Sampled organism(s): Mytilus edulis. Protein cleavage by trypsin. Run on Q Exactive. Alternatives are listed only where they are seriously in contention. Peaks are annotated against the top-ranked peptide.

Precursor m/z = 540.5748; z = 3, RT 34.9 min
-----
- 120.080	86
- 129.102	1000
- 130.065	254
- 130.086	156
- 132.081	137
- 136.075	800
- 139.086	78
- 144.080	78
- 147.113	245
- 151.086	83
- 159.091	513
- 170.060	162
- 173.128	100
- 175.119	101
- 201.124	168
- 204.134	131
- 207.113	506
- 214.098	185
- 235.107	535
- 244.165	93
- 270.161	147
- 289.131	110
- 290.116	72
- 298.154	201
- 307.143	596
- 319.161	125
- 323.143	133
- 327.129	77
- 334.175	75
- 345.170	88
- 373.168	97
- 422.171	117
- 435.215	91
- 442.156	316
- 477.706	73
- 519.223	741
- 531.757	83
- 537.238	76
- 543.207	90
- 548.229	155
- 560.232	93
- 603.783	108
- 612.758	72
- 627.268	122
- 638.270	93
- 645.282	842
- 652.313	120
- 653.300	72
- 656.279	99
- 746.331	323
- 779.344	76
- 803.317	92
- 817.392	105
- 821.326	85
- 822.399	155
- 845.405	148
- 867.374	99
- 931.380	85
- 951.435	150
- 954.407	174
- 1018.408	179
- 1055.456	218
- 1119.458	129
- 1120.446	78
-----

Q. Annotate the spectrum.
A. 129.102 (y_1-H2O), 130.086 (y_1-NH3), 147.113 (y_1), 159.091 (imm W), 289.131 (y_2-H2O), 290.116 (y_2-NH3), 298.154 (b_2-NH3), 307.143 (y_2), 345.170 (b_5^2+), 422.171 (y_3), 519.223 (y_4), 560.232 (y_10^2+), 638.270 (y_5-H2O), 656.279 (y_5), 803.317 (y_6), 817.392 (b_7), 867.374 (y_8-CH4SO), 931.380 (y_8), 954.407 (y_9-CH4SO), 1018.408 (y_9), 1055.456 (y_10-CH4SO), 1119.458 (y_10)

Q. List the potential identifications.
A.
- KWWTSGAM(+15.99)HPDC(+57.02)K - near certain, 99%

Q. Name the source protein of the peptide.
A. ACAD10 (MEDL_20505, A0A8S3RDY9), residues 261 to 273; the same sequence is also encoded elsewhere (other genes: 2).